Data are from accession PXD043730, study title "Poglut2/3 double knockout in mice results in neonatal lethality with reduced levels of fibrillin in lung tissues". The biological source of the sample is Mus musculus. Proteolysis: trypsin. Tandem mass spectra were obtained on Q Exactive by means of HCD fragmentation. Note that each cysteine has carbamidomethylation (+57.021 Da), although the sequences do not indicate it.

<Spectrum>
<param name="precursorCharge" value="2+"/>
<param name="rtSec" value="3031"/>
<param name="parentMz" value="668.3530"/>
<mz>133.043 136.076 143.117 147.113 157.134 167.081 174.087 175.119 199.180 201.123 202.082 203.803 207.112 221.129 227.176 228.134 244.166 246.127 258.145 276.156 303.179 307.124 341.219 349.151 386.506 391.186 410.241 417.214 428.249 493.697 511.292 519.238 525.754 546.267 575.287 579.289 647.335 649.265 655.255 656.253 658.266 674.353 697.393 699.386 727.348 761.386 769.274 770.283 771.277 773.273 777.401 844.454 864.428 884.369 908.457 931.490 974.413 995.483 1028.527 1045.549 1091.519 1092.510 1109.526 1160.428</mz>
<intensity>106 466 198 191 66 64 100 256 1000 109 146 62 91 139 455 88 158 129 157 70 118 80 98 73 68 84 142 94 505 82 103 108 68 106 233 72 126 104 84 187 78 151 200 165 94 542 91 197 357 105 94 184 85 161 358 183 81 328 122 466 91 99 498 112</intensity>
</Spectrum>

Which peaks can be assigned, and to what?
y1 at 147.11, internal-NS-28 at 174.09, a2 at 199.18, internal-NS at 202.08, b2 at 227.18, internal-LN at 228.13, y2 at 244.17, b3 at 341.22, internal-NSF at 349.15, b4-18 at 410.24, b4 at 428.25, y10-18(2+) at 546.27, y5 at 575.29, y6 at 674.35, y7-64 at 697.39, y7 at 761.39, y8-64 at 844.45, b8 at 908.46, y9-64 at 931.49, y9 at 995.48, y10-18 at 1091.52, y10-17 at 1092.51, y10 at 1109.53

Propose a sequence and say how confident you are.
ILNSFSVM(ox)PSPK [high, 99%]

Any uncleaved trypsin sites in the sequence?
No missed sites.